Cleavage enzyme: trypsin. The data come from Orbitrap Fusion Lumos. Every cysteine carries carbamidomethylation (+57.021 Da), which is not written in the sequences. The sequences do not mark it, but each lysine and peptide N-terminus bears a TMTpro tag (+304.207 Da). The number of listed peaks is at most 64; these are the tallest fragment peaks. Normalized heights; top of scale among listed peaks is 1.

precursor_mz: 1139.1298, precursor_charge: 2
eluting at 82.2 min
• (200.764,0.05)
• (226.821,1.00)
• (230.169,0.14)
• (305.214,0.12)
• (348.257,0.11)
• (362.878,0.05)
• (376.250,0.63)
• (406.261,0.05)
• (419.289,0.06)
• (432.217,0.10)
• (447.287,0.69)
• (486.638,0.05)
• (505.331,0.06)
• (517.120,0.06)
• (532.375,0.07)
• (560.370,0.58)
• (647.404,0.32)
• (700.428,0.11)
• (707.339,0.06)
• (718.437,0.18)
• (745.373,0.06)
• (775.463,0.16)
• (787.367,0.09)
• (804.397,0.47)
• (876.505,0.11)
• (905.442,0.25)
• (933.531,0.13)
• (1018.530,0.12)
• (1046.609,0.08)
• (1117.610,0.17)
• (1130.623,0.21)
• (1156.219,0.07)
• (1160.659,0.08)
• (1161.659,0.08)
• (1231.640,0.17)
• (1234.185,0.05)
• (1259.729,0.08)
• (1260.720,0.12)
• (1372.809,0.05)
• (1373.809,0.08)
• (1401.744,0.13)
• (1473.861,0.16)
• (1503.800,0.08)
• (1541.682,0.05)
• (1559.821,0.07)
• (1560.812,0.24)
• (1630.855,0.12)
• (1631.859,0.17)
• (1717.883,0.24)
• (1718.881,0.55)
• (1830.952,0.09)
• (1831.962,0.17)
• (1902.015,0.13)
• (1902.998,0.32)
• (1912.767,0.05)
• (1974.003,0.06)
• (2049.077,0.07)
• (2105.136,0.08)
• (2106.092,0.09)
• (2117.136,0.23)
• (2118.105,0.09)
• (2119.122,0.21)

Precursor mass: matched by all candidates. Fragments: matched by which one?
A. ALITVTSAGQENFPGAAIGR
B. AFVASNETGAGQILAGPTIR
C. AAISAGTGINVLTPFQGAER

C, peptide AAISAGTGINVLTPFQGAER.

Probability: 0.99
Peak identities: b2 at 447.29, b1 at 376.25, b3 at 560.37, y7 at 804.40, b4 at 647.40, y8 at 905.44, y17 at 1717.88, parent-NH3++ at 1130.62, b5 at 718.44, y11 at 1231.64, y10 at 1117.61, y18 iso1 at 1831.96, y16 iso1 at 1631.86, b13 at 1473.86, b6 at 775.46, b8 at 933.53, y19 at 1902.02, y13 at 1401.74, whole tag at 305.21, y9 at 1018.53, y16 at 1630.86, a1 at 348.26, b5-H2O at 700.43, b7 at 876.51, y4 at 432.22, y18 at 1830.95, y7-NH3 at 787.37, b11 at 1259.73, b9 at 1046.61, b12 iso1 at 1373.81, b10 iso1 at 1161.66, b10 at 1160.66, a3 at 532.38, y15 at 1559.82, y6 at 707.34, a2 at 419.29, b12 at 1372.81